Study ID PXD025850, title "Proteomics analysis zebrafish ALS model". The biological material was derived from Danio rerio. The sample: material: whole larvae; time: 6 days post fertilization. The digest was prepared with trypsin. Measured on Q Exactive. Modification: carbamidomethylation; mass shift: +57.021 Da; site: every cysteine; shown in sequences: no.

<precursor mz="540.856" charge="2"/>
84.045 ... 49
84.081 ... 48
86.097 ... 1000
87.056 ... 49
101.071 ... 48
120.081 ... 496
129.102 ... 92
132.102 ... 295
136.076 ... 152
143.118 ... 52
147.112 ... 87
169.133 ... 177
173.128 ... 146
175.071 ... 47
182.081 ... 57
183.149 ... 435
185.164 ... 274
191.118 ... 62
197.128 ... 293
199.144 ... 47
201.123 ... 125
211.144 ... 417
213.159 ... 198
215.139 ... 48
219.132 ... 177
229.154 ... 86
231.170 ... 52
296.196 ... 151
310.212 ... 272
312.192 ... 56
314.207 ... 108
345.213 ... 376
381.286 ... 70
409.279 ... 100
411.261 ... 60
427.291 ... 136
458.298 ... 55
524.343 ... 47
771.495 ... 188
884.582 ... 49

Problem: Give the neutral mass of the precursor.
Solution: The calculation (m/z − 1.00728) × 2 returns 1079.697 Da.

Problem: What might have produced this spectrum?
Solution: {"VPITVIIPTK": 0.99}

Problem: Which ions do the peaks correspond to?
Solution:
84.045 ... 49 unassigned
84.081 ... 48 immonium K-NH3
86.097 ... 1000 immonium L/I
87.056 ... 49 unassigned
101.071 ... 48 unassigned
120.081 ... 496 unassigned
129.102 ... 92 y1-H2O+
132.102 ... 295 unassigned
136.076 ... 152 unassigned
143.118 ... 52 unassigned
147.112 ... 87 y1+
169.133 ... 177 a2+
173.128 ... 146 unassigned
175.071 ... 47 unassigned
182.081 ... 57 unassigned
183.149 ... 435 unassigned
185.164 ... 274 unassigned
191.118 ... 62 unassigned
197.128 ... 293 b2+
199.144 ... 47 unassigned
201.123 ... 125 unassigned
211.144 ... 417 unassigned
213.159 ... 198 unassigned
215.139 ... 48 unassigned
219.132 ... 177 unassigned
229.154 ... 86 unassigned
231.170 ... 52 unassigned
296.196 ... 151 internal ITV-H2O
310.212 ... 272 b3+
312.192 ... 56 internal PIT
314.207 ... 108 internal ITV
345.213 ... 376 y3+
381.286 ... 70 unassigned
409.279 ... 100 unassigned
411.261 ... 60 b4+
427.291 ... 136 internal ITVI
458.298 ... 55 y4+
524.343 ... 47 internal PITVI
771.495 ... 188 y7+
884.582 ... 49 y8+

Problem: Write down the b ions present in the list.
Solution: b2, b3 and b4.

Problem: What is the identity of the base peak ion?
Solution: At m/z 86.097: immonium L/I, corresponding to the immonium ion of leucine or isoleucine.

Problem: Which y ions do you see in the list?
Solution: y1, y3, y4, y7 and y8.